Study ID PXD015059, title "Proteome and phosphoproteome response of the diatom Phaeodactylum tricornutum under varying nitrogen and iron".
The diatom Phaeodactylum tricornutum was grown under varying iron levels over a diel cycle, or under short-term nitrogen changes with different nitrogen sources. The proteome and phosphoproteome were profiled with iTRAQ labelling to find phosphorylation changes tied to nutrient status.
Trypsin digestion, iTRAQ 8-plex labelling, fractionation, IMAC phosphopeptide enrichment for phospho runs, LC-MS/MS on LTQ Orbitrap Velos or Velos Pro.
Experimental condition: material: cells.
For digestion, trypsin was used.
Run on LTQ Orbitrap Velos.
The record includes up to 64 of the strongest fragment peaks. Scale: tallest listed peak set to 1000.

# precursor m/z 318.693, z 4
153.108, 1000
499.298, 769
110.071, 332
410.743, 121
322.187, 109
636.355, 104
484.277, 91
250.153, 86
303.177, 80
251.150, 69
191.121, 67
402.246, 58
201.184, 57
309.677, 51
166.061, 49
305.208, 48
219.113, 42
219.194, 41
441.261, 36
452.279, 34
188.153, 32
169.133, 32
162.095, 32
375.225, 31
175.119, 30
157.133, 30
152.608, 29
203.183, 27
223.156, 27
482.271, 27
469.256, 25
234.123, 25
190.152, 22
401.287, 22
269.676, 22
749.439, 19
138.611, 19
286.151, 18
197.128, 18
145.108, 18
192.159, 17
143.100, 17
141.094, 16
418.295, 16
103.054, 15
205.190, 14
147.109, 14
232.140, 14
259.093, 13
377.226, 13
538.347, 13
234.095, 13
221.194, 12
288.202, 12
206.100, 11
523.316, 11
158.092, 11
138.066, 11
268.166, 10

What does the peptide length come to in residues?
Its length is 9 residues.

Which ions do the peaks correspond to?
y1+ +R at 175.119; y2+ +G at 232.140; y3+ +A at 303.177; y4+ +V at 402.246; y5+ +P at 499.298; y5++ at 250.153; y6+ +H at 636.355; y7+ +I at 749.439; y7++ at 375.225; y8++ +A at 410.743; b1+ +(+304.21)-F at 452.279; b2+ +A at 523.316; y1-NH3+ at 158.092; y3-NH3+ at 286.151; y5-NH3+ at 482.271; int. PV-CO at 169.133; int. PV at 197.128; int. IH-CO at 223.156; int. IH at 251.150; int. PVA at 268.166; int. AIH at 322.187; H immonium at 110.071

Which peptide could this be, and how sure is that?
(+304.21)-FAIHPVAGR, 0.99

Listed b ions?
b1 and b2.